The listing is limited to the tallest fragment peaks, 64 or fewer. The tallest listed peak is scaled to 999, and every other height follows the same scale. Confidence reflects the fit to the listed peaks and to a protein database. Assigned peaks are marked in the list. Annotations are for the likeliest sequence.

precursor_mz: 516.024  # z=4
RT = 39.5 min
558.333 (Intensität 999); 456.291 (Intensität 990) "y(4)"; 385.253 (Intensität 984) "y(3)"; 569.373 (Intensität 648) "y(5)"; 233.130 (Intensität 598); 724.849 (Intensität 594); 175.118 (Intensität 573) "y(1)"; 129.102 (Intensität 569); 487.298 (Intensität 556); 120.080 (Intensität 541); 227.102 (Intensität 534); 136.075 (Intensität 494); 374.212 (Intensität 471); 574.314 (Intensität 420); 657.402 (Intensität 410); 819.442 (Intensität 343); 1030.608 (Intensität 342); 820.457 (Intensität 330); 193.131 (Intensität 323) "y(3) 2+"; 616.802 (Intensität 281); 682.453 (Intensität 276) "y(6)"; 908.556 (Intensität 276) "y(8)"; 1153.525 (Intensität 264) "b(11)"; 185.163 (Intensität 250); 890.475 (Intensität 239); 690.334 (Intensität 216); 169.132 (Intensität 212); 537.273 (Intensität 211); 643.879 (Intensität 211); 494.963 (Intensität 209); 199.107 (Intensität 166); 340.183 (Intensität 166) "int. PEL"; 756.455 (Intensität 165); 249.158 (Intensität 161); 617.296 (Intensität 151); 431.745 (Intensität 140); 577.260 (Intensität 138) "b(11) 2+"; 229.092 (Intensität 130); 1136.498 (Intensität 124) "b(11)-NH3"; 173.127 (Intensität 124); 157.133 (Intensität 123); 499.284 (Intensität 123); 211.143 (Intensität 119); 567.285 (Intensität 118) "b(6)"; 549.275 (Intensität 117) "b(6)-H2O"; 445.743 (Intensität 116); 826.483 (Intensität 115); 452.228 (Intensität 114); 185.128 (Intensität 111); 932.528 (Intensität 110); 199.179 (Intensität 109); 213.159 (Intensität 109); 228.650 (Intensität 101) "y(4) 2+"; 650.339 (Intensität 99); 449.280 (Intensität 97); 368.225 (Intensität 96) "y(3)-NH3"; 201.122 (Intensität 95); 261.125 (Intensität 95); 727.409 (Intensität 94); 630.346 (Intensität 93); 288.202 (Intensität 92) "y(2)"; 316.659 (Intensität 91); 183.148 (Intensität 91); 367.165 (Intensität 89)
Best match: GAHTVTTQNNEPELLAPLR (0.99)
Modified residues: none; Protein: Large ribosomal subunit protein eL21 (rpl-21, P34334); Protein positions: 138-156; Order taken from the database: G1-T6, T7-E11, P12-E13

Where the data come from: Organism(s): Caenorhabditis elegans. The protease used was trypsin. MS2 spectra: HCD, acquired on Orbitrap Exploris 480.